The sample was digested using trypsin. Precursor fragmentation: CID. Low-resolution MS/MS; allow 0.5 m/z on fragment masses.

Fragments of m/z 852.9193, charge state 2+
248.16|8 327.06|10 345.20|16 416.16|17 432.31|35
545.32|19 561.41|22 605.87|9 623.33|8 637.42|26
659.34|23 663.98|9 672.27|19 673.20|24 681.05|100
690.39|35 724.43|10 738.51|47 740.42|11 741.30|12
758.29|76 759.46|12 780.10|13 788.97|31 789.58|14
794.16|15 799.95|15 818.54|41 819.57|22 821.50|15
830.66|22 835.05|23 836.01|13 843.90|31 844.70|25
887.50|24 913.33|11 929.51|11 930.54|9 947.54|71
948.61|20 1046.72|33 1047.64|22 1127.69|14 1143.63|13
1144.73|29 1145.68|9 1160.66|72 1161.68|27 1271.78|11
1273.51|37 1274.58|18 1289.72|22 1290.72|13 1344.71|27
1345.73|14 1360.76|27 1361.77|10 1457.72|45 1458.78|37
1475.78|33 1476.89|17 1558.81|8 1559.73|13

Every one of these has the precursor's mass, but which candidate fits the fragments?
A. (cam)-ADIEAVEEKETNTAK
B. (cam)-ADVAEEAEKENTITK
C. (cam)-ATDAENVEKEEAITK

Answer C: (cam)-ATDAENVEKEEAITK. The number of matched b and y ions is 3 for A, 8 for B and 28 for C.

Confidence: highly likely
Identified fragments: 248.16 y2, 432.31 y4, 561.41 y5, 690.39 y6, 818.54 y7, 947.54 y8, 1046.72 y9, 1160.66 y10, 1289.72 y11, 1360.76 y12, 681.05 y12++, 1475.78 y13, 738.51 y13++, 788.97 y14++, 345.20 b3, 416.16 b4, 545.32 b5, 659.34 b6, 758.29 b7, 887.50 b8, 1273.51 b11, 1344.71 b12, 1457.72 b13, 1558.81 b14, 929.51 y8-H2O, 1143.63 y10-NH3, 740.42 b7-H2O, 741.30 b7-NH3, 780.10 b14++ or y14-H2O++, 843.90 p-H2O++, 759.46 b7 iso1, 819.57 y7 iso1, 948.61 y8 iso1, 1047.64 y9 iso1, 1161.68 y10 iso1, 1274.58 b11 iso1, 1290.72 y11 iso1, 1345.73 b12 iso1, 1361.77 y12 iso1, 1458.78 b13 iso1, 1476.89 y13 iso1